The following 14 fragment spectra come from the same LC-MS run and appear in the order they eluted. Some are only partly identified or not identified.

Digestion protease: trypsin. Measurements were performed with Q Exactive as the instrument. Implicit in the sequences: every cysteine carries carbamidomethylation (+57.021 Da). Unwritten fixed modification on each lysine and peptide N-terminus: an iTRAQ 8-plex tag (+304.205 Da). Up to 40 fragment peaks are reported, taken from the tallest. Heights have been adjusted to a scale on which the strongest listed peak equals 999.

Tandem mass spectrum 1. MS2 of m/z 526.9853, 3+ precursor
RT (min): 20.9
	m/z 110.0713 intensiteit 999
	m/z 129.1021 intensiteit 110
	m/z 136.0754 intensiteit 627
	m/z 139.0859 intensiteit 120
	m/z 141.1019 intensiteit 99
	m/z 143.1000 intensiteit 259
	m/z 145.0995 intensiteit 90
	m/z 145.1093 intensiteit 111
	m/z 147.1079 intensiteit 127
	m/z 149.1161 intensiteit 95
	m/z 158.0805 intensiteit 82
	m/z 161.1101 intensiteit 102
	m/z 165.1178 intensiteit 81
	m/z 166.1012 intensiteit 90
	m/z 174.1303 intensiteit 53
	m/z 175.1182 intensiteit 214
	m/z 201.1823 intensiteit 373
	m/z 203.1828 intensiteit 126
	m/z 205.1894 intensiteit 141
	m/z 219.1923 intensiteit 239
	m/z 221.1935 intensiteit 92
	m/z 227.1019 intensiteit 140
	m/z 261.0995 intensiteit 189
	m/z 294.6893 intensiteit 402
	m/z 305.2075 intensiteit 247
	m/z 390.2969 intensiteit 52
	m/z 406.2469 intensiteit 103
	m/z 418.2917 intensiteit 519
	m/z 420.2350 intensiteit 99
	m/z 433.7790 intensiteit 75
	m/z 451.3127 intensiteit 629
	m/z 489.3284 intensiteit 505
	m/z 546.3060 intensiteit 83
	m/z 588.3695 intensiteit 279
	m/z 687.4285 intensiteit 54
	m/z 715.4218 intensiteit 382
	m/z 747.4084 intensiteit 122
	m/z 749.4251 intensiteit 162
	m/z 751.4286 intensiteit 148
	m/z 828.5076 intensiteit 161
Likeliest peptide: IAPELYHK
ID confidence: high, 99%
PTMs: only the fixed ones
Formula: C60[13C]14H119N17[15N]2O18
Share of listed intensity explained: 60%
Neutral mass: 1577.934 Da
Peak labels:
* 451.3127 = y1
* 588.3695 = y2
* 294.6893 = y2++
* 751.4286 = y3
* 418.2917 = b1
* 489.3284 = b2
* 715.4218 = b4
* 828.5076 = b5
* 390.2969 = a1
* 687.4285 = a4
* 227.1019 = PE internal
* 110.0713 = imm H
* 136.0754 = imm Y
* 305.2075 = intact tag

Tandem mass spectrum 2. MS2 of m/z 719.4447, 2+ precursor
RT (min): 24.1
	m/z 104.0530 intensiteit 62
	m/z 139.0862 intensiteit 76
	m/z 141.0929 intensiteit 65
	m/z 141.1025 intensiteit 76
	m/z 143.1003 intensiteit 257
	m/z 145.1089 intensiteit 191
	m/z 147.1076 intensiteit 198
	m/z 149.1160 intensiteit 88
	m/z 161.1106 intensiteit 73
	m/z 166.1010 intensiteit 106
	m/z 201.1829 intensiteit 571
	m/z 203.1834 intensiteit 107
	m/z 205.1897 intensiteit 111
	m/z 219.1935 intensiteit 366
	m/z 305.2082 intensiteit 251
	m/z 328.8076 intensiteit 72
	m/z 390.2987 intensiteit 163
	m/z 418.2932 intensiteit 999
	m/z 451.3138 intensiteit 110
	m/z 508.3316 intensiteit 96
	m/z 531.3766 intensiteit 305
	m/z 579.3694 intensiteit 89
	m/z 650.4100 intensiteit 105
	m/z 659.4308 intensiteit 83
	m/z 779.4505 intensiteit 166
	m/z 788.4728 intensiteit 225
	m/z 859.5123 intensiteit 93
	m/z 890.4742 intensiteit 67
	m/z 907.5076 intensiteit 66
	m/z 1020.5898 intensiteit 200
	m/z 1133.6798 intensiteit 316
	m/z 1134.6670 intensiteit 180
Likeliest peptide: LLQEAQK
ID confidence: low, 50%
Alternatives: LIQEAQK (low, 50%)
Neutral mass: 1436.875 Da
Peak labels, assuming the first:
* 451.3138 = y1
* 579.3694 = y2
* 650.4100 = y3
* 779.4505 = y4
* 907.5076 = y5
* 1020.5898 = y6
* 418.2932 = b1
* 531.3766 = b2
* 659.4308 = b3
* 788.4728 = b4
* 859.5123 = b5
* 890.4742 = y5-NH3
* 390.2987 = a1
* 305.2082 = intact tag

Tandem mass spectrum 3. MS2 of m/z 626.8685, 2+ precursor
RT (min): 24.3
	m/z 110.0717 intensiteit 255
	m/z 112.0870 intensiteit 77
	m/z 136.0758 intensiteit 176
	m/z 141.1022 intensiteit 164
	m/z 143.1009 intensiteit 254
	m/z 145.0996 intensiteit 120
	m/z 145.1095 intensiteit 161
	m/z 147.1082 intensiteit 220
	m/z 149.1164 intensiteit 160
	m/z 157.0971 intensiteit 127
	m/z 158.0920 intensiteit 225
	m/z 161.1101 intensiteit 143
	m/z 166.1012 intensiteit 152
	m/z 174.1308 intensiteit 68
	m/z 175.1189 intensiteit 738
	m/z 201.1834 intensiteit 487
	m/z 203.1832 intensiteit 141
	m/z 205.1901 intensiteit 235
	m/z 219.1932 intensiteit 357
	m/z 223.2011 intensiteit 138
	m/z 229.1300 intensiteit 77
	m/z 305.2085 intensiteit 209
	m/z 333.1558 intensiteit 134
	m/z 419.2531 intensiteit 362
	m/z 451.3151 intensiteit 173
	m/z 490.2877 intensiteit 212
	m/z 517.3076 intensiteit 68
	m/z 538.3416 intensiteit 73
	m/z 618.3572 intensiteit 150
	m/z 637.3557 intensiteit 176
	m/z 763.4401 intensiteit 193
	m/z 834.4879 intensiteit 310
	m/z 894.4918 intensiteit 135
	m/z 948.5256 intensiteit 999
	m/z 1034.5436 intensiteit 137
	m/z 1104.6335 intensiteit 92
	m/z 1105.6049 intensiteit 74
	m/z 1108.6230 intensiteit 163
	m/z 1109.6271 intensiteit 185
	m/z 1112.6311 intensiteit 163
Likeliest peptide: NAFVTGIAR
ID confidence: high, 99%
PTMs: only the fixed ones
Formula: C49[13C]7H93N16[15N]O15
Share of listed intensity explained: 35%
Neutral mass: 1251.722 Da
Peak labels:
* 175.1189 = y1
* 517.3076 = y5
* 763.4401 = y7
* 834.4879 = y8
* 419.2531 = b1
* 490.2877 = b2
* 637.3557 = b3
* 894.4918 = b6
* 158.0920 = y1-NH3
* 229.1300 = y2-NH3
* 618.3572 = parent-NH3++
* 112.0870 = imm R-NH3
* 305.2085 = intact tag

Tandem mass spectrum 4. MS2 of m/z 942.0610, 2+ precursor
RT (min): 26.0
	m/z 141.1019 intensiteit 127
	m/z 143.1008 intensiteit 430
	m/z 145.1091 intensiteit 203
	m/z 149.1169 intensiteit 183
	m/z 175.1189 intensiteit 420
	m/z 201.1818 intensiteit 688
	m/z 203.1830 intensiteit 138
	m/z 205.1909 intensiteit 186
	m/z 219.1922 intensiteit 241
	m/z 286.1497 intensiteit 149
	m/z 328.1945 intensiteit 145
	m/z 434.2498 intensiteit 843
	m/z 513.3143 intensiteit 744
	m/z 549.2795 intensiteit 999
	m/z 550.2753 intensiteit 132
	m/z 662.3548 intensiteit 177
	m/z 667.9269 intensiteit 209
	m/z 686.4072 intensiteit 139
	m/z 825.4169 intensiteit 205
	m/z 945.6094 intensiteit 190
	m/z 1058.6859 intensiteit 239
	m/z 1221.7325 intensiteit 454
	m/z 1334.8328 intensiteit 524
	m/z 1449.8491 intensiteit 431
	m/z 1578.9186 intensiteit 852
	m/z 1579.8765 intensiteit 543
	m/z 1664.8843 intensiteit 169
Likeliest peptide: EDLYLKPIQR
ID confidence: high, 99%
PTMs: only the fixed ones
Formula: C72[13C]14H143N21[15N]2O23
Share of listed intensity explained: 57%
Neutral mass: 1882.107 Da
Peak labels:
* 175.1189 = y1
* 513.3143 = y4
* 945.6094 = y5
* 1058.6859 = y6
* 1221.7325 = y7
* 1334.8328 = y8
* 667.9269 = y8++
* 1449.8491 = y9
* 434.2498 = b1
* 549.2795 = b2
* 662.3548 = b3
* 825.4169 = b4
* 286.1497 = y2-NH3

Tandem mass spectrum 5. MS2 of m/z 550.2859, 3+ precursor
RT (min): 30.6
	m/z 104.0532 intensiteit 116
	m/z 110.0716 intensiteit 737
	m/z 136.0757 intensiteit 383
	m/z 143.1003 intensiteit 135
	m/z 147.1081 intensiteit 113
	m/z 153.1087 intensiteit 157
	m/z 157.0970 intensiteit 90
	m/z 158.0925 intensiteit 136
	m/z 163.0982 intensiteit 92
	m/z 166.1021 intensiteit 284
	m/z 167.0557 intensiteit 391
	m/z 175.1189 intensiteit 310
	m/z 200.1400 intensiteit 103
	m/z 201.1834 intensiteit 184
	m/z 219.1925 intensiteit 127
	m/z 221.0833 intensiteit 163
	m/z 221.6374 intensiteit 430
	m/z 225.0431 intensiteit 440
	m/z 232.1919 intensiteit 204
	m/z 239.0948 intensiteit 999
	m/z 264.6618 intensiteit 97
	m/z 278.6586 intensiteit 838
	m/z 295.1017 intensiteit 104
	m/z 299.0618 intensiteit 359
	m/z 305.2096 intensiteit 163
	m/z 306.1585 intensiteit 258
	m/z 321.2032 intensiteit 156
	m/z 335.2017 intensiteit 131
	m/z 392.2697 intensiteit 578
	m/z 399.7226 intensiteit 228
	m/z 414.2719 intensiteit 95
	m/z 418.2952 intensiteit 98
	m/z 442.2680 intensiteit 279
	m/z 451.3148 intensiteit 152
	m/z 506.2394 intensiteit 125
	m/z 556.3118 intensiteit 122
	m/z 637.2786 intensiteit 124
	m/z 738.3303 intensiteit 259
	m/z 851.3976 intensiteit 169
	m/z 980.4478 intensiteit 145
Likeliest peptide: HNLELTMAEMR
ID confidence: high, 99%
PTMs: only the fixed ones
Formula: C62[13C]7H117N20[15N]O21S2
Share of listed intensity explained: 46%
Neutral mass: 1647.836 Da
Peak labels:
* 175.1189 = y1
* 306.1585 = y2
* 506.2394 = y4
* 637.2786 = y5
* 738.3303 = y6
* 851.3976 = y7
* 980.4478 = y8
* 442.2680 = b1
* 221.6374 = b1++
* 556.3118 = b2
* 278.6586 = b2++
* 335.2017 = b3++
* 399.7226 = b4++
* 158.0925 = y1-NH3
* 414.2719 = a1
* 104.0532 = imm M
* 110.0716 = imm H
* 305.2096 = intact tag

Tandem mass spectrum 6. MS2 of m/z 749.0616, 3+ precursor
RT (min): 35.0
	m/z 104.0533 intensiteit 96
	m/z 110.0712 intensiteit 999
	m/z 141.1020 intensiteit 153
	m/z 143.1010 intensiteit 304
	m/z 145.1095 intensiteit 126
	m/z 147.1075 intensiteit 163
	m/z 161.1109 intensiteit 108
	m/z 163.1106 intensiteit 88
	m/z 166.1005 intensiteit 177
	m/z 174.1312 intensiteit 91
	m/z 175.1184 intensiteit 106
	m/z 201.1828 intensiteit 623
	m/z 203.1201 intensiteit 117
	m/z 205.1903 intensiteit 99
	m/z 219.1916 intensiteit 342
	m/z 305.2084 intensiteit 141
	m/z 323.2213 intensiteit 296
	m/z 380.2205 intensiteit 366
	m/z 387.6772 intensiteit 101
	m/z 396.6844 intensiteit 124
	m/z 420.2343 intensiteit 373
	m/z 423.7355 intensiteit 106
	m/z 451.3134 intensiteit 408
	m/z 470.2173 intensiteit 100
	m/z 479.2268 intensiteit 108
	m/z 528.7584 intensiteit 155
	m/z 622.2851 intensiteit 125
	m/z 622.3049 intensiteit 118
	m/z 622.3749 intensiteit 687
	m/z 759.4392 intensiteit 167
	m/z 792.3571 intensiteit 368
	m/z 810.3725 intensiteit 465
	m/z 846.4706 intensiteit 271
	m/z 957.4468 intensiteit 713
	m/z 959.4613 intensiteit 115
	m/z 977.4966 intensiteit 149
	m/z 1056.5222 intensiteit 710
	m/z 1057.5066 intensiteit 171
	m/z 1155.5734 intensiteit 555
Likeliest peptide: DSDSTFVVIMSHGNK
ID confidence: high, 99%
PTMs: only the fixed ones
Formula: C83[13C]14H157N25[15N]2O31S
Share of listed intensity explained: 64%
Neutral mass: 2244.163 Da
Peak labels:
* 451.3134 = y1
* 622.3749 = y3
* 759.4392 = y4
* 380.2205 = y4++
* 846.4706 = y5
* 423.7355 = y5++
* 977.4966 = y6
* 420.2343 = b1
* 622.3049 = b3
* 810.3725 = b5
* 957.4468 = b6
* 1056.5222 = b7
* 1155.5734 = b8
* 792.3571 = b5-H2O
* 104.0533 = imm M
* 110.0712 = imm H
* 305.2084 = intact tag

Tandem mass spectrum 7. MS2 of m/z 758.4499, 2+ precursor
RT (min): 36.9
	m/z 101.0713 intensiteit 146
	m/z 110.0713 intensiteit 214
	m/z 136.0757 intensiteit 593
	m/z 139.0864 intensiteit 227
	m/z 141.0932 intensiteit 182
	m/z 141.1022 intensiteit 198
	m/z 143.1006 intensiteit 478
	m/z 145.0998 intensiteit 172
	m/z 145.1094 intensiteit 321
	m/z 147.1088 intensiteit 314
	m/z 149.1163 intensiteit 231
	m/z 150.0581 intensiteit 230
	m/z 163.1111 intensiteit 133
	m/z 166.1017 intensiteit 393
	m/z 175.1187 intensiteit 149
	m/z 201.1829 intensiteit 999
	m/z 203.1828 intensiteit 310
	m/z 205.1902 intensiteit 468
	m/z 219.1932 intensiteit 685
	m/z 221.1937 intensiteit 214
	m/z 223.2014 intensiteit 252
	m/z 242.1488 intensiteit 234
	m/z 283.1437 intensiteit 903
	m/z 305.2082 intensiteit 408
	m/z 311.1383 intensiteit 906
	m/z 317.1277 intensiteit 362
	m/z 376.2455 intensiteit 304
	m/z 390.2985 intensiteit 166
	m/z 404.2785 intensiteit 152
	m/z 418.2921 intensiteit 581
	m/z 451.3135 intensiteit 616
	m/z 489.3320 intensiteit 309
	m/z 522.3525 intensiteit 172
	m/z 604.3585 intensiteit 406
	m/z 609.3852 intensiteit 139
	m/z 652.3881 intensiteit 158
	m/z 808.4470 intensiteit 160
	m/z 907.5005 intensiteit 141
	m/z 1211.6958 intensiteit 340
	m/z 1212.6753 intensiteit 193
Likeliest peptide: LADFGVSAK
ID confidence: high, 99%
PTMs: only the fixed ones
Formula: C55[13C]14H114N16[15N]2O19
Share of listed intensity explained: 19%
Neutral mass: 1514.885 Da
Peak labels:
* 451.3135 = y1
* 522.3525 = y2
* 609.3852 = y3
* 418.2921 = b1
* 489.3320 = b2
* 604.3585 = b3
* 808.4470 = b5
* 390.2985 = a1

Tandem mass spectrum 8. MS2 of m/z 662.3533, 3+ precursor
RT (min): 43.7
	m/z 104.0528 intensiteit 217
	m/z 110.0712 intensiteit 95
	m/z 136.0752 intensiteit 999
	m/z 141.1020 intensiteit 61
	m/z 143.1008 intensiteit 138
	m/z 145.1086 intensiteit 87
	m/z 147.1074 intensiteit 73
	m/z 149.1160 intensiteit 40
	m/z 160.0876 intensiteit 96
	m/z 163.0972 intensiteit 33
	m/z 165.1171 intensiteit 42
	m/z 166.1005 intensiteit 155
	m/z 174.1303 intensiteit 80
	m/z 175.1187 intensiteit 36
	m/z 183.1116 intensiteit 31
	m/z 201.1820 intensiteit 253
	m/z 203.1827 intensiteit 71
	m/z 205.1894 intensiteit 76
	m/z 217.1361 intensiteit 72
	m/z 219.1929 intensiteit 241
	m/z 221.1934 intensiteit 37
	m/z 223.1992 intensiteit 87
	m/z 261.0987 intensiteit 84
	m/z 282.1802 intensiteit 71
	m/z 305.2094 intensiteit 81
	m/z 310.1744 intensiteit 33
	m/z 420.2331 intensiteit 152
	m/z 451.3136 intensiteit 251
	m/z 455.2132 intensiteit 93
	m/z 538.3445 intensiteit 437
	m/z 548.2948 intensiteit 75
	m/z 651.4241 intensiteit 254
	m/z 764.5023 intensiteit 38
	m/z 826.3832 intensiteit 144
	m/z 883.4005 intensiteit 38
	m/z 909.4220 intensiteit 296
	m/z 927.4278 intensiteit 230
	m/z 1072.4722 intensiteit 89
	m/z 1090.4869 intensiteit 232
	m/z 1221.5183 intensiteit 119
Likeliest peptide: DQDYTYMILSK
ID confidence: high, 99%
PTMs: only the fixed ones
Formula: C75[13C]14H141N19[15N]2O27S
Share of listed intensity explained: 63%
Neutral mass: 1984.038 Da
Peak labels:
* 451.3136 = y1
* 538.3445 = y2
* 651.4241 = y3
* 764.5023 = y4
* 420.2331 = b1
* 548.2948 = b2
* 826.3832 = b4
* 927.4278 = b5
* 1090.4869 = b6
* 1221.5183 = b7
* 909.4220 = b5-H2O
* 1072.4722 = b6-H2O
* 104.0528 = imm M
* 136.0752 = imm Y
* 305.2094 = intact tag

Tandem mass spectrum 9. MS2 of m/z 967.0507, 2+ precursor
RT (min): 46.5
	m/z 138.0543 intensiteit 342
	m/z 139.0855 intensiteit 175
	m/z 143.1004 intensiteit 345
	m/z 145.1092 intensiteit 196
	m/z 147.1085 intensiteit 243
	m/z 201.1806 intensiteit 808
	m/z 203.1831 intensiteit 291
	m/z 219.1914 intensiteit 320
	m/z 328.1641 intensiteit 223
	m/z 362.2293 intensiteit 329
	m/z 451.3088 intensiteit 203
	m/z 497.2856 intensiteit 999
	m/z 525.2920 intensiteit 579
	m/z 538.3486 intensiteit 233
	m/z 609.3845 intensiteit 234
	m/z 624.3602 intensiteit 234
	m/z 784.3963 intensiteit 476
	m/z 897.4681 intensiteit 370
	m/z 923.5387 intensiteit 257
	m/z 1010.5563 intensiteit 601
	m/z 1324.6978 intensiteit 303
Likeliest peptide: GYVCIITNVASK
ID confidence: high, 99%
PTMs: only the fixed ones
Formula: C72[13C]14H145N21[15N]2O24S
Share of listed intensity explained: 49%
Neutral mass: 1932.087 Da
Peak labels:
* 451.3088 = y1
* 538.3486 = y2
* 609.3845 = y3
* 923.5387 = y6
* 362.2293 = b1
* 525.2920 = b2
* 624.3602 = b3
* 784.3963 = b4
* 897.4681 = b5
* 1010.5563 = b6
* 1324.6978 = b9

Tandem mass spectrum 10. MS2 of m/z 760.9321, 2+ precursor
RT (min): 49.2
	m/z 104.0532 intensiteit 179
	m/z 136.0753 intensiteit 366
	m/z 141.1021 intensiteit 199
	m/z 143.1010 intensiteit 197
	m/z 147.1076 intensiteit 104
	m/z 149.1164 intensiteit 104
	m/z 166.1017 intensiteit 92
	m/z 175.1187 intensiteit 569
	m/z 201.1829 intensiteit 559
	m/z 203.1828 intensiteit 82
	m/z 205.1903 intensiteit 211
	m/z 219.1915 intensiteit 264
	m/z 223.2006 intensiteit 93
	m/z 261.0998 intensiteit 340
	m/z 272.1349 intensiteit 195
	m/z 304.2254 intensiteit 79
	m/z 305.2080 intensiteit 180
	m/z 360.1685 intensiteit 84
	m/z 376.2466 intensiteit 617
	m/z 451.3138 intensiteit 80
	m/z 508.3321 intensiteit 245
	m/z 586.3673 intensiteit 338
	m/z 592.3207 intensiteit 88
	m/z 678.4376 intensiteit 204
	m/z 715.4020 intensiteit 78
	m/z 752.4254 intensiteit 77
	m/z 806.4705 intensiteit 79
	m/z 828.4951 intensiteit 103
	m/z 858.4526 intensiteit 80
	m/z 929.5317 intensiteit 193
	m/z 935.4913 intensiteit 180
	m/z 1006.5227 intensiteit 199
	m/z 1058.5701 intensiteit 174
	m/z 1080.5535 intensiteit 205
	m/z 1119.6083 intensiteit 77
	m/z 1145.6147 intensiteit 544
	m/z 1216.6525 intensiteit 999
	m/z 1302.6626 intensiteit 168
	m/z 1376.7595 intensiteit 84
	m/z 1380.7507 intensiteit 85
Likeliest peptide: ASETLEAIINR
ID confidence: high, 99%
PTMs: only the fixed ones
Formula: C58[13C]7H113N18[15N]O22
Share of listed intensity explained: 42%
Neutral mass: 1519.850 Da
Peak labels:
* 175.1187 = y1
* 586.3673 = y5
* 715.4020 = y6
* 828.4951 = y7
* 929.5317 = y8
* 1058.5701 = y9
* 1145.6147 = y10
* 376.2466 = b1
* 592.3207 = b3
* 806.4705 = b5
* 935.4913 = b6
* 1006.5227 = b7
* 1119.6083 = b8
* 272.1349 = y2-NH3
* 752.4254 = parent-NH3++
* 305.2080 = intact tag

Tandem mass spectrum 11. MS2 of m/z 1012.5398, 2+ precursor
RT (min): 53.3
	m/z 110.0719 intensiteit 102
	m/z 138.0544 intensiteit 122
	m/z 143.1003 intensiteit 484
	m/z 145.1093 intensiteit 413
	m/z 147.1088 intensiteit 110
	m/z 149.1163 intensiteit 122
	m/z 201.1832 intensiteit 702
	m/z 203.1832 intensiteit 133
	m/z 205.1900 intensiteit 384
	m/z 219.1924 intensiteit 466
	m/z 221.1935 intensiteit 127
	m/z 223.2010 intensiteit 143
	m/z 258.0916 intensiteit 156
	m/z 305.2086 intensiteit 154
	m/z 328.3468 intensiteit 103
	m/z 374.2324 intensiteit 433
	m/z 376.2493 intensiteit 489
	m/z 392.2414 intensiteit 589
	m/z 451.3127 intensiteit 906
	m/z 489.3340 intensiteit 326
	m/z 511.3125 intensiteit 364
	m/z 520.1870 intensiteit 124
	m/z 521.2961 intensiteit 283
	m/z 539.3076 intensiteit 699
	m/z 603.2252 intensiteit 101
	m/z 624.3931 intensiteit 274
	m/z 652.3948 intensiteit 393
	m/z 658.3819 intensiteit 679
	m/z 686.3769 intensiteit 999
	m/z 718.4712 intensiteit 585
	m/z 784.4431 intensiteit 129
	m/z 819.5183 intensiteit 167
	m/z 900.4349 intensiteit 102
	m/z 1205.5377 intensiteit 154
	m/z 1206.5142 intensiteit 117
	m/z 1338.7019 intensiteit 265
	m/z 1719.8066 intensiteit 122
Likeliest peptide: SFFPCFDTPAVK
ID confidence: high, 99%
PTMs: only the fixed ones
Formula: C81[13C]14H142N20[15N]2O24S
Share of listed intensity explained: 49%
Neutral mass: 2023.065 Da
Peak labels:
* 451.3127 = y1
* 718.4712 = y4
* 819.5183 = y5
* 1338.7019 = y9
* 392.2414 = b1
* 539.3076 = b2
* 686.3769 = b3
* 1205.5377 = b7
* 521.2961 = b2-H2O
* 511.3125 = a2
* 658.3819 = a3
* 305.2086 = intact tag

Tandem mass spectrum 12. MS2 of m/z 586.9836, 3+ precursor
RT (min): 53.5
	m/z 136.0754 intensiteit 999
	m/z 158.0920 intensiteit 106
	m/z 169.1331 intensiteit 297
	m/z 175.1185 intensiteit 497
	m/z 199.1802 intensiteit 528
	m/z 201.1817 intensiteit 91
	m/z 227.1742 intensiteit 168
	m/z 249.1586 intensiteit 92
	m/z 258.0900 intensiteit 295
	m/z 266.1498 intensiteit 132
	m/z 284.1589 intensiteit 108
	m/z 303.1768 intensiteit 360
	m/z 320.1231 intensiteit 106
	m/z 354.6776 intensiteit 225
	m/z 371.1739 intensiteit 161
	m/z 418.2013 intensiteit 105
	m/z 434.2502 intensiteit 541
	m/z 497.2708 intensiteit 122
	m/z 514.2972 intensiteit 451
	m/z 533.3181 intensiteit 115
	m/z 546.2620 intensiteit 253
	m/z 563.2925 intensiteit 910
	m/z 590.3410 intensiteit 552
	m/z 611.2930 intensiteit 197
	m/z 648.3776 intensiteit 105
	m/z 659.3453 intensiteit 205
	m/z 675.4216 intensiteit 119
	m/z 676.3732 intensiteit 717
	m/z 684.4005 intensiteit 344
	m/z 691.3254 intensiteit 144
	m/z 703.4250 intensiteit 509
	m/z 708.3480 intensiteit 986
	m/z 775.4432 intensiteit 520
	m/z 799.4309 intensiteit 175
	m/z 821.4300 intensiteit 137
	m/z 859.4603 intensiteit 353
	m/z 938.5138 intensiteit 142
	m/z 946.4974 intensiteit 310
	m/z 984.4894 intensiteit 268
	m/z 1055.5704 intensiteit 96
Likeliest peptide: EEIVYLPCIYR
ID confidence: high, 99%
PTMs: only the fixed ones
Formula: C74[13C]7H127N18[15N]O22S
Share of listed intensity explained: 55%
Neutral mass: 1757.929 Da
Peak labels:
* 175.1185 = y1
* 611.2930 = y4
* 708.3480 = y5
* 354.6776 = y5++
* 821.4300 = y6
* 984.4894 = y7
* 434.2502 = b1
* 563.2925 = b2
* 676.3732 = b3
* 775.4432 = b4
* 938.5138 = b5
* 158.0920 = y1-NH3
* 691.3254 = y5-NH3
* 648.3776 = a3
* 258.0900 = PC internal
* 371.1739 = LPC internal
* 136.0754 = imm Y

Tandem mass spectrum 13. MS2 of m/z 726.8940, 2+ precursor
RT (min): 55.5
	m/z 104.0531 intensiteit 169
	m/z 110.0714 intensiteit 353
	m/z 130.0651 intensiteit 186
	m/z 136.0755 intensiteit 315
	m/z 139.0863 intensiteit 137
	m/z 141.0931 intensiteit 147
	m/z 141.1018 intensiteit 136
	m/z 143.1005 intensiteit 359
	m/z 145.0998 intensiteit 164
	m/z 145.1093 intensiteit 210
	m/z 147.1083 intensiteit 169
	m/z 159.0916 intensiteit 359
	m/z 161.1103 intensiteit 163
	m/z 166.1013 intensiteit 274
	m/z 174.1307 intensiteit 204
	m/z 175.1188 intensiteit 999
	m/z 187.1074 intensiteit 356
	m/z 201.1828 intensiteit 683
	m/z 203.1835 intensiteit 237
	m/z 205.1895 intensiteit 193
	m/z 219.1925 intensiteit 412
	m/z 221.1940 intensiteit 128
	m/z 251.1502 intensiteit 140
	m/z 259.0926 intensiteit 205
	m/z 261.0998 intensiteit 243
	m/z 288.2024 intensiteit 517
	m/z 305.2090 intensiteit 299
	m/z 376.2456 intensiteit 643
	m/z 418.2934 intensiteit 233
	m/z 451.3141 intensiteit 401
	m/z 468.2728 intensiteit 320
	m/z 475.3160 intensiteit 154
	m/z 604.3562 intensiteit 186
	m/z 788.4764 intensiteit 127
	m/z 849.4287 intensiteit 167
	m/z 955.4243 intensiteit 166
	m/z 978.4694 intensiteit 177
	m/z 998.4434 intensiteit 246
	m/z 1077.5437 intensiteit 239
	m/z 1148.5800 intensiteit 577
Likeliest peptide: AVELAMIMDR
ID confidence: high, 99%
PTMs: only the fixed ones
Formula: C55[13C]7H109N16[15N]O18S2
Share of listed intensity explained: 28%
Neutral mass: 1451.773 Da
Peak labels:
* 175.1188 = y1
* 849.4287 = y7
* 978.4694 = y8
* 1077.5437 = y9
* 376.2456 = b1
* 475.3160 = b2
* 604.3562 = b3
* 788.4764 = b5
* 104.0531 = imm M
* 305.2090 = intact tag

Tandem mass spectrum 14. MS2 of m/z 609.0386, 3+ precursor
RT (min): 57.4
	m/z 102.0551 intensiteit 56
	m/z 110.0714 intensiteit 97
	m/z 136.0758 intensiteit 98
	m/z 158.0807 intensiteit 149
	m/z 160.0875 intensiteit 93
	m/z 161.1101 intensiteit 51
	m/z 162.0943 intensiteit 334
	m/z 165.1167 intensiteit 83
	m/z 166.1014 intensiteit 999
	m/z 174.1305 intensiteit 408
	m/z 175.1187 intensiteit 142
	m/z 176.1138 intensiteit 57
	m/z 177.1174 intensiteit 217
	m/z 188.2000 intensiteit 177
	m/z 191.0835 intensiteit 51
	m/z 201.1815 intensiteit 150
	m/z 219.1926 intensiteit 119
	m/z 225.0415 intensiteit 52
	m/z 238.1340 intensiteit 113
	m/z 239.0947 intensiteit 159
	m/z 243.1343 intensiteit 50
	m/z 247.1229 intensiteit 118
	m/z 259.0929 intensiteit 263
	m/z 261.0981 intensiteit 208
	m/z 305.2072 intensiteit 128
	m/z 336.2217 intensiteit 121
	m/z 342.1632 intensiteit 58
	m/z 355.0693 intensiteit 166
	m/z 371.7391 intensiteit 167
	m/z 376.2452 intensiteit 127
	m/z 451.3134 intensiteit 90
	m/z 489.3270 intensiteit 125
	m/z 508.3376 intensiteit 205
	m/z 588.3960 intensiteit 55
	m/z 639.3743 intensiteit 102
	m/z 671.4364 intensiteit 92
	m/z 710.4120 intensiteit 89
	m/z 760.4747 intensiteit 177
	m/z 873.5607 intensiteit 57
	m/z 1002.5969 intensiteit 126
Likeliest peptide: AIVTAIELAMGK
ID confidence: high, 99%
PTMs: only the fixed ones
Formula: C68[13C]14H145N19[15N]2O22S
Share of listed intensity explained: 23%
Neutral mass: 1824.094 Da
Peak labels:
* 451.3134 = y1
* 508.3376 = y2
* 639.3743 = y3
* 710.4120 = y4
* 376.2452 = b1
* 489.3270 = b2
* 588.3960 = b3
* 760.4747 = b5
* 873.5607 = b6
* 1002.5969 = b7
* 671.4364 = b4-H2O
* 102.0551 = imm E
* 305.2072 = intact tag